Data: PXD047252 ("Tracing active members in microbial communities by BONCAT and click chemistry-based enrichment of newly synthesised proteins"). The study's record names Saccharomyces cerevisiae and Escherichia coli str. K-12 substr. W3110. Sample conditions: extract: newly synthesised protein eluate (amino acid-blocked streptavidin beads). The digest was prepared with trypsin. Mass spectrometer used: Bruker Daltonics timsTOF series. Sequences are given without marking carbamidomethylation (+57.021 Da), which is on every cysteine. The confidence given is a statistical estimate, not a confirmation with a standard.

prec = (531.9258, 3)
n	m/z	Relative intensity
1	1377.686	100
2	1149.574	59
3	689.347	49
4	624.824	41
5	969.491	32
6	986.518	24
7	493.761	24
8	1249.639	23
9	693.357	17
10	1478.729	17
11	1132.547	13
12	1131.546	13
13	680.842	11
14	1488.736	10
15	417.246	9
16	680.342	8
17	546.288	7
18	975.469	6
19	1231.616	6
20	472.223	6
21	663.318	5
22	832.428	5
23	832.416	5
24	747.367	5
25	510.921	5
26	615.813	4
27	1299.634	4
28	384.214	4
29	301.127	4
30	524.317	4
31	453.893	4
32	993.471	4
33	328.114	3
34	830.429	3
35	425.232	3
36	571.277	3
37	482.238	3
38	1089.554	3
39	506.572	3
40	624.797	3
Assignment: DTEVYHRFEIER [99%]
Formula: C70H104N20O23
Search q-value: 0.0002
Species: Escherichia coli
Peptide ends: one end was not made by the enzyme
Peaks accounted for:
y3: 417.25
y4: 546.29
y5: 693.36
y6++: 425.23
y7: 986.52
y7++: 493.76
y8: 1149.57
y9++: 624.82
y10: 1377.69
y10++: 689.35
y11: 1478.73
y6-NH3: 832.43
y7-NH3: 969.49
y8-NH3: 1132.55
y9-NH3: 1231.62
y10-H2O++: 680.34
y10-NH3++: 680.84
b3-H2O: 328.11
internal YH: 301.13